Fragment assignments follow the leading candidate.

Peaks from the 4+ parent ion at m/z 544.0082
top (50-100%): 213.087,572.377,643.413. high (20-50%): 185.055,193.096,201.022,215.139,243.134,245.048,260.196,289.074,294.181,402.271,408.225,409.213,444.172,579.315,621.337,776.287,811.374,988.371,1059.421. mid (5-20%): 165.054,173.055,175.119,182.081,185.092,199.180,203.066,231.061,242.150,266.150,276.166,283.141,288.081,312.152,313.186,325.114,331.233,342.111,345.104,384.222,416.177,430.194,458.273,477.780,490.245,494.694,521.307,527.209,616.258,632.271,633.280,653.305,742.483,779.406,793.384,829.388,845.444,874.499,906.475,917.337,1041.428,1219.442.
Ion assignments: 260.196 [y2 +LK] | 331.233 [y3 +A] | 402.271 [y4 +A] | 572.377 [y6 +GL] | 643.413 [y7 +A] | 742.483 [y8 +V] | 477.780 [y10++ +PD] | 173.055 [b2 +DG] | 288.081 [b3 +D] | 345.104 [b4 +G] | 444.172 [b5 +V] | 494.694 [b10++] | 1059.421 [b11 +A] | 1219.442 [b12 +C[Carbamidomethyl]] | 416.177 [a5] | 242.150 [internal AGL] | 312.152 [internal PDV] | 313.186 [internal AGLA] | 430.194 [internal ADKD]
Sequence: DGDGVADKDDAC[Carbamidomethyl]PDVAGLAALK
Reliability: almost certain, 99%
Competing matches: none
Calculated monoisotopic mass: 2172.0005 Da
Precursor error: +1.5 ppm
Explained intensity: 35%
Order not shown by the fragments: D1-G2, A6-D10, P13-D14, G17-L18, L21-K22

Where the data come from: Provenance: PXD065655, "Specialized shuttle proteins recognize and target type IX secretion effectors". The sample comes from Flavobacterium johnsoniae. Experimental condition: strain: CJ1827 (streptomycin-resistant derivative of ATCC 17061); material: cell lysate; medium: Casitone Yeast Extract (CYE); extract: anti-GFP co-immunoprecipitation after DSSO cross-linking. Protein cleavage by trypsin. Measurements were performed with Q Exactive Plus as the instrument. Where isotope peaks gave a fragment's charge, it was converted to its singly charged m/z.